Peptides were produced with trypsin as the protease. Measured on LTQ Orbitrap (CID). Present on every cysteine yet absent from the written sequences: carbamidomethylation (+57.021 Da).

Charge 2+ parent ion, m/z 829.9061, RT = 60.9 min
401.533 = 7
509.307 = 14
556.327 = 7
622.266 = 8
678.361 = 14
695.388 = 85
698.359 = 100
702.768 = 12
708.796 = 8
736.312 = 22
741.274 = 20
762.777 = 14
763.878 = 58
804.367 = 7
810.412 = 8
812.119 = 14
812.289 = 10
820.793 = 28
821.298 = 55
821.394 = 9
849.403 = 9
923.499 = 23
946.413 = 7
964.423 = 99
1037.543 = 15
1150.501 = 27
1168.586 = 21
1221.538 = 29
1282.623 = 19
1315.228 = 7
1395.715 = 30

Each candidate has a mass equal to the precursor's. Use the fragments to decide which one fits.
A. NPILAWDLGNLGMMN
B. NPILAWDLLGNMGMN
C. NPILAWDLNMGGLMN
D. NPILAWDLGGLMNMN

Answer: C
The b and y ion matches total 10 for A, 10 for B, 14 for C and 12 for D.

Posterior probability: 0.99
Peak assignments: 622.266 = y6; 736.312 = y7; 849.403 = y8; 964.423 = y9; 1150.501 = y10; 1221.538 = y11; 509.307 = b5; 695.388 = b6; 810.412 = b7; 923.499 = b8; 1037.543 = b9; 1168.586 = b10; 1282.623 = b12; 1395.715 = b13; 946.413 = y9-18; 678.361 = b6-17; 821.394 = precursor-17^2+